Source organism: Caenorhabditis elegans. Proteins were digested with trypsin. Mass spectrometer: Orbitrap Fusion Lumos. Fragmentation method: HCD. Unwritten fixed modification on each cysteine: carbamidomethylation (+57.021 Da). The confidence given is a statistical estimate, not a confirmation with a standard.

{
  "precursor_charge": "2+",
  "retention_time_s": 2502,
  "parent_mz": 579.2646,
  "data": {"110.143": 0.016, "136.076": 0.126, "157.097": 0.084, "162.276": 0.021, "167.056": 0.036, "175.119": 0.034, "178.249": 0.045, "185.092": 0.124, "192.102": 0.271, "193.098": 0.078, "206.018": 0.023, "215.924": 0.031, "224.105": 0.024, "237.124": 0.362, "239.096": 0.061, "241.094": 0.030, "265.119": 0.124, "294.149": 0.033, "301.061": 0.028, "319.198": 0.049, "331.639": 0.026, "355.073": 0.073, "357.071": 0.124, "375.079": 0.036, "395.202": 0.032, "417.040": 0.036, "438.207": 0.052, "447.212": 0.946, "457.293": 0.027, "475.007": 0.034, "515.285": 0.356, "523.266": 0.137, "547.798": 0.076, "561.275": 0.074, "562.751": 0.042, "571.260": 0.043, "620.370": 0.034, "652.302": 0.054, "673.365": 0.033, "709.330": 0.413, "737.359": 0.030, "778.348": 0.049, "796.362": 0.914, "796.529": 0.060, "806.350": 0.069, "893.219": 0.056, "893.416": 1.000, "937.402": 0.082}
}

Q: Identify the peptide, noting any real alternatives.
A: YTPSGEANYR
How sure: very strong
Close rivals: -

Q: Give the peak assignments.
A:
175.119  y1
523.266  y4
652.302  y5
709.330  y6
796.362  y7
893.416  y8
447.212  y8 2+
265.119  b2
778.348  y7-H2O
438.207  y8-H2O 2+
237.124  a2
157.097  int PS-CO
185.092  int PS
136.076  imm Y

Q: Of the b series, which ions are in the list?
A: b2.

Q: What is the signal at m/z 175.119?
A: The ion y1 gives the peak at m/z 175.119; it corresponds to the last residue (R), charge 1+.

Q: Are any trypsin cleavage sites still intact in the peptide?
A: Zero missed sites.